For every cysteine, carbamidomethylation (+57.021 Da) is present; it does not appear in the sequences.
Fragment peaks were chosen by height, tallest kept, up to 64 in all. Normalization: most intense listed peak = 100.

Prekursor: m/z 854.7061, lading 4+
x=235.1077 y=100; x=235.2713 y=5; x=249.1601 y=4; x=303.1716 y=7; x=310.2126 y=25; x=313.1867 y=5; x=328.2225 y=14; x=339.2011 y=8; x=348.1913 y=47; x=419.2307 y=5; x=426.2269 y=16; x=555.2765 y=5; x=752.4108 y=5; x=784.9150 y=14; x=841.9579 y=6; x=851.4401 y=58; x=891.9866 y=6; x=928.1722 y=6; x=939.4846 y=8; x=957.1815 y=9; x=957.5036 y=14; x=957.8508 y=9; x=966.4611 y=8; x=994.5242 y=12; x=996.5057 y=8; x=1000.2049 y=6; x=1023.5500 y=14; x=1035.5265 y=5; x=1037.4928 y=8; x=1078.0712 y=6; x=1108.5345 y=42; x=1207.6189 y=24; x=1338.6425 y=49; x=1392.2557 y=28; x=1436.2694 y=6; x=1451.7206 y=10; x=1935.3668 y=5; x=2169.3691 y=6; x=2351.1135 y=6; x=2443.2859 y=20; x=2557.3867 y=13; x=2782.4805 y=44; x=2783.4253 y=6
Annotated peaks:
b_2 235.1077
int(LTL-H2O) 310.2126
int(LAQ) 313.1867
int(LTL) 328.2225
int(PQL) 339.2011
b_3 348.1913
b_4 419.2307
y_6 752.4108
y_13++ 784.9150
y_15++ 891.9866
y_23+++ 928.1722
y_24+++ 957.1815
y_26+++ 1023.5500
y_21 2557.3867
y_23 2782.4805
Potential peptides:
1. AYLAQSPQLYKEQLTLGLDRVFEIGPYFR, 90%
Molecular formula: C160H243N39O44; Precursor mass error: -0.7 ppm; Matched intensity: 45%; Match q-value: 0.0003; Species: Nitrososphaera viennensis

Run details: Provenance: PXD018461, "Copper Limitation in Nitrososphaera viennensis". Species of origin: Nitrososphaera viennensis EN76. Experimental condition: strain: EN76; material: cells; treatment: copper limitation (TETA chelator); time: 13 days; extract: TRIzol protein extract. Digestion was done with trypsin. MS instrument: Q Exactive Plus. Peaks come from MaxQuant's processed lists, in which most multiply charged fragments are given as 1+.